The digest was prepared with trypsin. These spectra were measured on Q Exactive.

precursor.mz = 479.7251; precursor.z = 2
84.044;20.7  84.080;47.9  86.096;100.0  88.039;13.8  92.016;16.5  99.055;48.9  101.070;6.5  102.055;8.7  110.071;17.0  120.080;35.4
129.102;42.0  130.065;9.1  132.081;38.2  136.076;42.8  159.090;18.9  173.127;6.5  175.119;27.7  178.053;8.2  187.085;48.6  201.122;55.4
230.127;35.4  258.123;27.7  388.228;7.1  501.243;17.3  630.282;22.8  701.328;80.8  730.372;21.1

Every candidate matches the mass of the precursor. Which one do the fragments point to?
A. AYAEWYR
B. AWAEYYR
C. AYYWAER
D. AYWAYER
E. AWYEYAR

Answer: B
The counts of b and y ions that match are 1 for A, 5 for B, 1 for C, 1 for D and 3 for E.

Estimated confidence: very strong
Ion assignments: imm. E-H2O = 84.044, imm. E = 102.055, imm. Y = 136.076, imm. W = 159.090, y1+ = 175.119, a2+ = 230.127, b2+ = 258.123, y3+ = 501.243, y4+ = 630.282, y5+ = 701.328